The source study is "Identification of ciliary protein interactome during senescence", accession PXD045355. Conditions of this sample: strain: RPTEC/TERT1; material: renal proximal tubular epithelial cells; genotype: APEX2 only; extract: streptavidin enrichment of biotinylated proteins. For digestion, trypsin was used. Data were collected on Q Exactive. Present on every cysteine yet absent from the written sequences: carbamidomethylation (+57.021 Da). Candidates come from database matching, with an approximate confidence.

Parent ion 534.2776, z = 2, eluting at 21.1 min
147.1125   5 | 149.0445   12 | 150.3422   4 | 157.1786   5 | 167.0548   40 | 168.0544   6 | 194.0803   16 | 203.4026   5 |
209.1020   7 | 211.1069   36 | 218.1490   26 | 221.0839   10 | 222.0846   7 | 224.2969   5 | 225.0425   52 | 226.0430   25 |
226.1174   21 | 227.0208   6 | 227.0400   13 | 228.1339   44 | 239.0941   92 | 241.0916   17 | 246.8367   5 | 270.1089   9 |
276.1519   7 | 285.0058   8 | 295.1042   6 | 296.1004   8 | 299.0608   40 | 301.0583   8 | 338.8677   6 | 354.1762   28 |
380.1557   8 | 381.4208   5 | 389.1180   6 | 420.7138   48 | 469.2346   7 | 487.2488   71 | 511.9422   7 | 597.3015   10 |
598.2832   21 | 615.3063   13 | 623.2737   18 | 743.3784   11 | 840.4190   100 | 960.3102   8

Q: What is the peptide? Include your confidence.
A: VQPQQPGDAK, 99%

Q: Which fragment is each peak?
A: {"y1": 147.1125, "y2": 218.1490, "y5": 487.2488, "y6": 615.3063, "y8": 840.4190, "y8++": 420.7138, "b2": 228.1339, "y5-H2O": 469.2346, "y6-H2O": 597.3015, "y6-NH3": 598.2832, "b2-NH3": 211.1069, "int. QP": 226.1174, "int. PGD": 270.1089, "int. QPQ": 354.1762, "int. PQQPGD": 623.2737}

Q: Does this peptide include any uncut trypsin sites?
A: Missed sites: 0.

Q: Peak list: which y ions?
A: y1, y2, y5, y6 and y8.

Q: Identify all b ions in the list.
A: b2.